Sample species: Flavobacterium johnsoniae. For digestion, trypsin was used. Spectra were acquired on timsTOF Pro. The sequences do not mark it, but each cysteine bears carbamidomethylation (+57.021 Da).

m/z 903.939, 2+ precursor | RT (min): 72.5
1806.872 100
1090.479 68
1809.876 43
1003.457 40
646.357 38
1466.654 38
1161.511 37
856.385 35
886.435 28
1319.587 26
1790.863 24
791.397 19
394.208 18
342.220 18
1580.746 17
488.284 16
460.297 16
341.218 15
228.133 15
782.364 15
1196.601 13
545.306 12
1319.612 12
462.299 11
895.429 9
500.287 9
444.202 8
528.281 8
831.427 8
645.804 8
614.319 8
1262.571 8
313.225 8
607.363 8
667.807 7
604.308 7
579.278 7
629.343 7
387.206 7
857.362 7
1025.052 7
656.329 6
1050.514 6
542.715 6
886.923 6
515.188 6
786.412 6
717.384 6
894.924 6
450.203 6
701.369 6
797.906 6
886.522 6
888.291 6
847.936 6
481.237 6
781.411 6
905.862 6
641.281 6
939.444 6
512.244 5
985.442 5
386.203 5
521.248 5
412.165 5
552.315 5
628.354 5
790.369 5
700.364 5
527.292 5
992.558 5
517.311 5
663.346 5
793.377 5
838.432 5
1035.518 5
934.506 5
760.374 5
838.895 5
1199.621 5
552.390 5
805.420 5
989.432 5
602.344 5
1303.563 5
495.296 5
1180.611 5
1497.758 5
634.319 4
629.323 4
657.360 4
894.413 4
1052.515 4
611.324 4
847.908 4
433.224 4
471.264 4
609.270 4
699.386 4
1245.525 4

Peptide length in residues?
Its length is 16 residues.

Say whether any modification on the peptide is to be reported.
None to report.

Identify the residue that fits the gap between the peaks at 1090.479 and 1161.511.
Here the gap is 71.032, a match for alanine (A) with its residue mass of 71.037.

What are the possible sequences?
INIFGTASFTNEYSSR
Reliability: very high

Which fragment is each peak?
228.133: b2
313.225: a3
341.218: b3
471.264: b4-NH3
488.284: b4
512.244: y4
517.311: a5
527.292: b5-H2O
528.281: b5-NH3
545.306: b5
628.354: b6-H2O
629.323: b6-NH3
641.281: y5
646.357: b6
699.386: b7-H2O
700.364: b7-NH3
717.384: b7
786.412: b8-H2O
790.369: y14²⁺
838.895: y15-NH3²⁺
856.385: y7
894.924: precursor-H2O²⁺
895.429: precursor-NH3²⁺
985.442: y8-H2O
1003.457: y8
1035.518: b10-NH3
1090.479: y9
1161.511: y10
1245.525: y11-NH3
1262.571: y11
1319.587: y12
1466.654: y13
1806.872: precursor

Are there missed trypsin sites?
No, none.

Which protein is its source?
TonB-dependent receptor (Fjoh_0545, A5FMJ2), residues 320 to 335.

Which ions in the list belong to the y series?
y4, y5, y7, y8, y9, y10, y11, y12, y13 and y14.

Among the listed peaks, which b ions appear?
b2, b3, b4, b5, b6 and b7.